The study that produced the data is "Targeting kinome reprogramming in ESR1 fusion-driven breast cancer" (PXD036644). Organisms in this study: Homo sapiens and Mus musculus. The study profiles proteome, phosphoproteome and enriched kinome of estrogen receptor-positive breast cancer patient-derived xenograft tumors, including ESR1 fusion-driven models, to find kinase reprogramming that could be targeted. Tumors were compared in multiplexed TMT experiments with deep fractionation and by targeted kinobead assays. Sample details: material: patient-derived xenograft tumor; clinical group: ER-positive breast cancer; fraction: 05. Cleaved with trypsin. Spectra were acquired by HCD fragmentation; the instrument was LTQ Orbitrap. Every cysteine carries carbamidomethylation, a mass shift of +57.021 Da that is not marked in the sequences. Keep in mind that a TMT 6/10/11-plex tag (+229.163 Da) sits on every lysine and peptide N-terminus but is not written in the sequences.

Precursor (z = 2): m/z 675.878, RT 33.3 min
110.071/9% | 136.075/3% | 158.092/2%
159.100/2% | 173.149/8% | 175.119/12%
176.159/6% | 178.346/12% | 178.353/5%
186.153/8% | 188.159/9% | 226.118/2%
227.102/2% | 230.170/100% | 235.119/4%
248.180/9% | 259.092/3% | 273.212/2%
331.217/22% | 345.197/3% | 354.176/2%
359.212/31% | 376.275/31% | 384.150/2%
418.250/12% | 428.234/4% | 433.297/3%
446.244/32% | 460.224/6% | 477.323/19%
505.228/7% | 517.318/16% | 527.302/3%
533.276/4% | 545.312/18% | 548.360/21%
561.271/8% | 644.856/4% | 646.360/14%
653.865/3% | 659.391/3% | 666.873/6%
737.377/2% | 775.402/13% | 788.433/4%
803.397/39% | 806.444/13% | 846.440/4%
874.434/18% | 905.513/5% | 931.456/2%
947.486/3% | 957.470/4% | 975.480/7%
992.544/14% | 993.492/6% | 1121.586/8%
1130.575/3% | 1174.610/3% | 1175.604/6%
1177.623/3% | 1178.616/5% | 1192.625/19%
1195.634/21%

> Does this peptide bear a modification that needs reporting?
No modification to report.

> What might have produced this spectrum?
1. ESVEEATK (99%)

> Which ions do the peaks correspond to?
cleaved tag at 230.170; internal-EE at 259.092; a1+ at 331.217; b1+ at 359.212; y1+ at 376.275; a2+ at 418.250; b2-H2O+ at 428.234; b2+ at 446.244; y2+ at 477.323; a3+ at 517.318; b3-H2O+ at 527.302; b3+ at 545.312; y3+ at 548.360; y4-H2O+ at 659.391; p-H2O++ at 666.873; a5+ at 775.402; y5-H2O+ at 788.433; b5+ at 803.397; y5+ at 806.444; a6+ at 846.440; b6+ at 874.434; y6+ at 905.513; a7+ at 947.486; b7-H2O+ at 957.470; b7+ at 975.480; y7+ at 992.544

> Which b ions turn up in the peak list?
b1, b2, b3, b5, b6 and b7.

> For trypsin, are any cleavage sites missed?
Missed sites: 0.

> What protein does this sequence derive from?
Cingulin-like protein 1 (CGNL1, Q0VF96, Homo sapiens), residues 794 to 801; the same sequence is also encoded elsewhere (other genes: 1).

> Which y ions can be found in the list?
y1, y2, y3, y5, y6 and y7.